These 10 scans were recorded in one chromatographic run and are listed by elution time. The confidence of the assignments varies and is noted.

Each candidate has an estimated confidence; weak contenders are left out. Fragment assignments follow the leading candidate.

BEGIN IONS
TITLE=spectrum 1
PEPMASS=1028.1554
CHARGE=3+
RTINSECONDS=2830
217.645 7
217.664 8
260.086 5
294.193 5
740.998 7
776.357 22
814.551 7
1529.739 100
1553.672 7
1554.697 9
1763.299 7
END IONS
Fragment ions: -
Peptide call: unknown

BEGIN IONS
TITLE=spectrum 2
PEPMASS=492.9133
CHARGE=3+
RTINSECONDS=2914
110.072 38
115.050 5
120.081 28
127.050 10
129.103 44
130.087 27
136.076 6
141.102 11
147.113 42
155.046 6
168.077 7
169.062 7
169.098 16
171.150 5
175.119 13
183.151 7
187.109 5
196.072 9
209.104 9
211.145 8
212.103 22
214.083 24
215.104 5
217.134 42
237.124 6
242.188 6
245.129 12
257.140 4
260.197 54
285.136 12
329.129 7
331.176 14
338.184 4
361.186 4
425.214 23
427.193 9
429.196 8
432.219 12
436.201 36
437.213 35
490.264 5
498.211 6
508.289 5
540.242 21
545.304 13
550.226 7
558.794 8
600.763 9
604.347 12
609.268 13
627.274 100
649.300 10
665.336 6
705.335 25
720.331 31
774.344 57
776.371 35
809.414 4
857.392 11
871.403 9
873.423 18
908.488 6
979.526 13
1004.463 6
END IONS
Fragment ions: 147.113 = y1; 260.197 = y2; 809.414 = y6; 908.488 = y7; 979.526 = y8; 490.264 = y8++; 558.794 = y9++; 214.083 = b2; 498.211 = b4; 609.268 = b10++; 129.103 = y1-H2O; 130.087 = y1-NH3; 242.188 = y2-H2O; 196.072 = b2-H2O; 600.763 = b10-NH3++; 550.226 = int. YRDD; 110.072 = Imm-H; 120.081 = Imm-F; 136.076 = Imm-Y
Peptide call: (ac)-GNFHAVYRDDLK (confidence 0.85)

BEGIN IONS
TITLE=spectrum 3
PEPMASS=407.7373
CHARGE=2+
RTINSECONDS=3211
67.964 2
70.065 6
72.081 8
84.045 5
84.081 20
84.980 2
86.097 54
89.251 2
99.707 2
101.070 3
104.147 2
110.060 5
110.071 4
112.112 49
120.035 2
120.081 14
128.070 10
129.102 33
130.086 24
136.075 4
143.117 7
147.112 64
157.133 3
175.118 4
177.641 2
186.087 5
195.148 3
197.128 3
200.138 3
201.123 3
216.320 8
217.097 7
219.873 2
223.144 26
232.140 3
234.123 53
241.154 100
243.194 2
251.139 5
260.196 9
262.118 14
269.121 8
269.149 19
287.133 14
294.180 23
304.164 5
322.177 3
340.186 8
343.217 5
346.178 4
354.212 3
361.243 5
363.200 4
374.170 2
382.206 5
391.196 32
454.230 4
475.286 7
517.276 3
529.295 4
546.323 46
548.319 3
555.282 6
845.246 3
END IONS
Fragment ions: 147.112 = y1; 260.196 = y2; 361.243 = y3; 475.286 = y4; 546.323 = y5; 269.149 = b2; 340.186 = b3; 454.230 = b4; 129.102 = y1-H2O; 130.086 = y1-NH3; 529.295 = y5-NH3; 251.139 = b2-H2O; 322.177 = b3-H2O; 128.070 = a1; 241.154 = a2; 186.087 = int. AN; 269.121 = int. ANT-H2O; 287.133 = int. ANT; 84.045 = Imm-E-H2O; 84.081 = Imm-K-NH3; 86.097 = Imm-L/I
Peptide call: (+26)-ELANTIK (confidence 0.65)

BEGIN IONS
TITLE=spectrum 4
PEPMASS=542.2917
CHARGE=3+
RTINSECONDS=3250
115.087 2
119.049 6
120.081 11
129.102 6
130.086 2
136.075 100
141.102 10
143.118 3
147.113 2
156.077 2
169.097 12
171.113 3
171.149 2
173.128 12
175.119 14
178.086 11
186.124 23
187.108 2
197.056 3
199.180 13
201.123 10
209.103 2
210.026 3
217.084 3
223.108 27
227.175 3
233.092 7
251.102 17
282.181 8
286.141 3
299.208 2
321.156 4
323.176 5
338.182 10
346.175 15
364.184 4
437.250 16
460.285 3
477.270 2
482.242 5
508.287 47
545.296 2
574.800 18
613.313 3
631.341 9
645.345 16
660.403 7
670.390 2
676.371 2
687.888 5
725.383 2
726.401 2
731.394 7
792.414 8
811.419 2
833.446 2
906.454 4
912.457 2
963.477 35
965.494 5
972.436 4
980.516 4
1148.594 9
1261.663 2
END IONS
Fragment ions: 175.119 = y1; 338.182 = y2; 437.250 = y3; 508.287 = y4; 645.345 = y5; 323.176 = y5++; 792.414 = y6; 906.454 = y7; 963.477 = y8; 482.242 = y8++; 1148.594 = y9; 574.800 = y9++; 631.341 = y10++; 687.888 = y11++; 731.394 = y12++; 251.102 = b2; 364.184 = b3; 477.270 = b4; 833.446 = b7; 980.516 = b8; 321.156 = y2-NH3; 233.092 = b2-H2O; 346.175 = b3-H2O; 223.108 = a2; 143.118 = int. AV-CO; 171.113 = int. AV; 173.128 = int. SL-CO; 199.180 = int. LI-CO; 201.123 = int. SL; 209.103 = int. HA; 227.175 = int. LI; 299.208 = int. IK(cam); 120.081 = Imm-F; 136.075 = Imm-Y
Peptide call: YSLIK(cam)GNFHAVYR (confidence 0.75)

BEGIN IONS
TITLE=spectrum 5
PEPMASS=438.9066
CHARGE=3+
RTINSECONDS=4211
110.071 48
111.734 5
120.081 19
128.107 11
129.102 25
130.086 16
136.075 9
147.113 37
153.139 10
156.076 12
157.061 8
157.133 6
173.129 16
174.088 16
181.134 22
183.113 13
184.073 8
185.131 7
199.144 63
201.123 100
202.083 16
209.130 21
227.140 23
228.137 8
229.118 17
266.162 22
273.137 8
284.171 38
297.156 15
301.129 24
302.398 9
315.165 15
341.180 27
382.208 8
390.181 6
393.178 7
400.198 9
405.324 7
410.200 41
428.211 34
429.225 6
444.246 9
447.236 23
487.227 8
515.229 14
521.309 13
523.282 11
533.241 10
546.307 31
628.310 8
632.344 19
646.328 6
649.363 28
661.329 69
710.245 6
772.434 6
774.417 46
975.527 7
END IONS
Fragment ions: 147.113 = y1; 284.171 = y2; 447.236 = y3; 546.307 = y4; 661.329 = y5; 774.417 = y6; 444.246 = y7++; 227.140 = b2; 341.180 = b3; 428.211 = b4; 129.102 = y1-H2O; 130.086 = y1-NH3; 266.162 = y2-H2O; 429.225 = y3-H2O; 209.130 = b2-H2O; 410.200 = b4-H2O; 523.282 = b5-H2O; 199.144 = a2; 173.129 = int. SI-CO; 174.088 = int. NS-CO; 183.113 = int. SI-H2O; 184.073 = int. NS-H2O; 201.123 = int. SI; 202.083 = int. NS; 229.118 = int. ID; 273.137 = int. YH-CO; 297.156 = int. LNS-H2O; 301.129 = int. YH; 315.165 = int. LNS; 400.198 = int. VYH; 110.071 = Imm-H; 136.075 = Imm-Y
Peptide call: (ac)-ALNSIIDVYHK (confidence 0.90)

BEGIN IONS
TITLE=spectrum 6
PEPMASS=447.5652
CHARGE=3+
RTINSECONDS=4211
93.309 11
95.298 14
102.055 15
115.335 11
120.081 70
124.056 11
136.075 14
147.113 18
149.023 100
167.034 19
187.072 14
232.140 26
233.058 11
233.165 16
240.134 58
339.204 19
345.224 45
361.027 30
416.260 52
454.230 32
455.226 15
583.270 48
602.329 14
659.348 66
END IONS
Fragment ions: 232.140 = y2; 345.224 = y3; 416.260 = y4; 602.329 = y6; 659.348 = y7; 240.134 = b2; 339.204 = b3; 454.230 = b4; 583.270 = b5; 187.072 = int. GE; 102.055 = Imm-E
Peptide call: (+26)-VNVDEVGGEALGR (confidence 0.90)

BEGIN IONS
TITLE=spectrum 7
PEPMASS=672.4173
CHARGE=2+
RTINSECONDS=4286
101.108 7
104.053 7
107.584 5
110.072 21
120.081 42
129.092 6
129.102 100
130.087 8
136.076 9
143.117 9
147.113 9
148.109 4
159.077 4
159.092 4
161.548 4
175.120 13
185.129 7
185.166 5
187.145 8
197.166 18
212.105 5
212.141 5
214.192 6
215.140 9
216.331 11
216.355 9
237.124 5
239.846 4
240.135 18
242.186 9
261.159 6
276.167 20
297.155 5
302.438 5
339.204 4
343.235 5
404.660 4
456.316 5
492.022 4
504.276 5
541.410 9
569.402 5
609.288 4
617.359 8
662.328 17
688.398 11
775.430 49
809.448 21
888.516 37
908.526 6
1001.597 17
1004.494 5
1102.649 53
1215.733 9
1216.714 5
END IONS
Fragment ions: 175.120 = y1; 276.167 = y2; 504.276 = y4; 617.359 = y5; 688.398 = y6; 775.430 = y7; 888.516 = y8; 1001.597 = y9; 1102.649 = y10; 1215.733 = y11; 242.186 = b2; 343.235 = b3; 456.316 = b4; 569.402 = b5; 101.108 = a1; 214.192 = a2; 541.410 = a5
Peptide call: KITLLSALVETR (confidence 0.99)

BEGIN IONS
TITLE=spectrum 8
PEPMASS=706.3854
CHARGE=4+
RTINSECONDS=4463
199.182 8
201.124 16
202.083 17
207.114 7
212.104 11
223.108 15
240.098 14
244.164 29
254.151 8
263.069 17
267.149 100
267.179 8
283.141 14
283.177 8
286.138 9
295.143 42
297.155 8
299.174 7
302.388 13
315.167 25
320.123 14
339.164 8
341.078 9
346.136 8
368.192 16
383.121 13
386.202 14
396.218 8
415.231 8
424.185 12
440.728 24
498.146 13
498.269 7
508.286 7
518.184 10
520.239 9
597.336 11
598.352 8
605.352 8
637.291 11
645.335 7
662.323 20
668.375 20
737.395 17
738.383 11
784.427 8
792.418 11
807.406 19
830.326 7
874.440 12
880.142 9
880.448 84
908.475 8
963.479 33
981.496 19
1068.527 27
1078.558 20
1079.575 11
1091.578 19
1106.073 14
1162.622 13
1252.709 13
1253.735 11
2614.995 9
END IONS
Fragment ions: 508.286 = y4; 645.335 = y5; 792.418 = y6; 963.479 = y8; 1091.578 = y9; 784.427 = y13++; 737.395 = y18+++; 299.174 = b3; 386.202 = b4; 908.475 = y15-NH3++; 368.192 = b4-H2O
Peptide call: ALNSIIDVYHKYSLIKGNFHAVYR via the M+1 peak (confidence 0.90)

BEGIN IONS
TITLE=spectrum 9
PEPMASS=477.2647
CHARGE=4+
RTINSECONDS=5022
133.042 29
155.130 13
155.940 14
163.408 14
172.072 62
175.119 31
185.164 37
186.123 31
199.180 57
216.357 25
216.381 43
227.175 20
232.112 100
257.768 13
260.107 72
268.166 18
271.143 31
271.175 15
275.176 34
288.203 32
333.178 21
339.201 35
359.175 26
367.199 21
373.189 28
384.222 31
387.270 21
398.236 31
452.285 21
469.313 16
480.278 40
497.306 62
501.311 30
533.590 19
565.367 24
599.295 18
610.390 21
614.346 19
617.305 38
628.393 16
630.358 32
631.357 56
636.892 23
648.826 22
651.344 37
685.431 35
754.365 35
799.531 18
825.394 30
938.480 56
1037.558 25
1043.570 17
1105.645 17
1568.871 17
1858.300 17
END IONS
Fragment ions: 333.178 = y3; 617.305 = y5; 754.365 = y6; 825.394 = y7; 938.480 = y8; 1037.558 = y9; 599.295 = y10++; 648.826 = y11++; 227.175 = b2; 398.236 = b4; 497.306 = b5; 610.390 = b6; 232.112 = y4-NH3++; 480.278 = b5-NH3; 199.180 = a2; 469.313 = a5; 359.175 = int. VC(cam)V; 373.189 = int. LVC(cam); 384.222 = int. LGNV; 133.042 = Imm-C(cam)
Peptide call: LLGNVLVC(cam)VLAHHFGKE (confidence 0.99)

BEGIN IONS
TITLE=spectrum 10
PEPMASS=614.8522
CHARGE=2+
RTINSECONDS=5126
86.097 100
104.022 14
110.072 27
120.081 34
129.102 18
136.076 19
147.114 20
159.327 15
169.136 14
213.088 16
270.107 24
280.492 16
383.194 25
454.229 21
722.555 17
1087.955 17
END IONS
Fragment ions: 147.114 = y1; 213.088 = b2; 270.107 = b3; 383.194 = b4; 454.229 = b5; 129.102 = y1-H2O; 86.097 = Imm-L/I
Peptide call: (+26)-ADGLAVIGVLM(ox)K (confidence 0.40)

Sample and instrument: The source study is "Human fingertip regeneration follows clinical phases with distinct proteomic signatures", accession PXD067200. Sample origin: Homo sapiens. Experimental condition: material: wound fluid; clinical group: fingertip amputation wound; treatment: silicone finger cap. Digestion was done with trypsin. Analysis was carried out on Q Exactive HF.